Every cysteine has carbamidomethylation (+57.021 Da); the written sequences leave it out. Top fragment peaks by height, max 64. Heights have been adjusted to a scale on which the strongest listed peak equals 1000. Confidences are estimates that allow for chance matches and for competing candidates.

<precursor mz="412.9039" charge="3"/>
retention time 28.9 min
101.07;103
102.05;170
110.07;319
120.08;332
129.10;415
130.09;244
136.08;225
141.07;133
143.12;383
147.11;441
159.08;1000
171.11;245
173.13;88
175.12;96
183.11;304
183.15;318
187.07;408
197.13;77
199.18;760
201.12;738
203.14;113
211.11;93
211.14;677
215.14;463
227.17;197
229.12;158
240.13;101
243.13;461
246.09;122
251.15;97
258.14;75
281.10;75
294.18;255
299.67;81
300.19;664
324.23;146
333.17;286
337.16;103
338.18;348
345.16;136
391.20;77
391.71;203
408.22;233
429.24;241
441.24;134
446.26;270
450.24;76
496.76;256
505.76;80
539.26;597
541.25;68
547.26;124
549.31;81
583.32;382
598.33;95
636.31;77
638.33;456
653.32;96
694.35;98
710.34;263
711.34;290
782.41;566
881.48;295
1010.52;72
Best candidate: ILEVAQHLGEK (0.99)
Modifications: none
Chemical formula: C55H93N15O17
Calculated monoisotopic mass: 1235.6874 Da
Bonds covered: 7 of 10
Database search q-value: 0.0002
Protein match: ATP synthase subunit beta (LOC116305101, A0A6P8IV21)
Neutral mass: 1235.690 Da
Termini: one end was not made by the enzyme
Order not shown by the fragments: A5-Q6, G9-E10
Fragment ions: 147.11: y1, 333.17: y3, 446.26: y4, 583.32: y5, 782.41: y7, 391.71: y7++, 881.48: y8, 441.24: y8++, 1010.52: y9, 505.76: y9++, 227.17: b2, 129.10: y1-H2O, 130.09: y1-NH3, 258.14: y2-H2O, 694.35: y6-NH3, 496.76: y9-H2O++, 199.18: a2, 337.16: int AQH, 450.24: int AQHL, 101.07: immonium Q, 102.05: immonium E, 110.07: immonium H

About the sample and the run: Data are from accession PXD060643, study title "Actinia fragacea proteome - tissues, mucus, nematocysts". This one is from Actinia fragacea. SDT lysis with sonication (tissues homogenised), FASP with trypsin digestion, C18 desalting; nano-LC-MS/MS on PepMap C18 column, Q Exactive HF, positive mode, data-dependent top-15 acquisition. Conditions of this sample: extract: SDT buffer protein extract, trypsin digest. Digestion of the proteins employed trypsin. Instrument: Q Exactive HF.